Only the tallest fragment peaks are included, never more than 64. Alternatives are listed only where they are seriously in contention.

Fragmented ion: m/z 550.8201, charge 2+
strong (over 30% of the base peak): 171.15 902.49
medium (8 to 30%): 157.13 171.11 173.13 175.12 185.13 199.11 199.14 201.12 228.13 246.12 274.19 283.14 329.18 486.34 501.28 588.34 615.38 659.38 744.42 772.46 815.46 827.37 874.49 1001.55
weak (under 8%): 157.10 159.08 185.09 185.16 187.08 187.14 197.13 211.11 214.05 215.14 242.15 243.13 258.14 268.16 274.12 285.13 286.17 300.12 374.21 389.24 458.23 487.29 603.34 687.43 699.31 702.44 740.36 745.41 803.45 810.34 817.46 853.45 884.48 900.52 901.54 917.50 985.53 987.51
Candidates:
#1 VVSAEELVVR (prob. 99%)
Chemical formula: C48H85N13O16
Monoisotopic mass: 1099.6237 Da
Precursor mass error: +1.7 ppm
Explained intensity: 52%
Bond coverage: 8 of 9
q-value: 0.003
Peak assignments: internal-SA (159.08) | a2 (171.15) | y1 (175.12) | b2 (199.14) | internal-EL-CO (215.14) | internal-EL (243.13) | internal-VSA (258.14) | b3-H2O (268.16) | y2 (274.19) | b3 (286.17) | y4 (486.34) | y9++ (501.28) | y5 (615.38) | y6 (744.42) | y7 (815.46) | y8-H2O (884.48) | y8 (902.49) | y9 (1001.55)

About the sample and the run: The proteins were cleaved with trypsin. The data come from Q Exactive.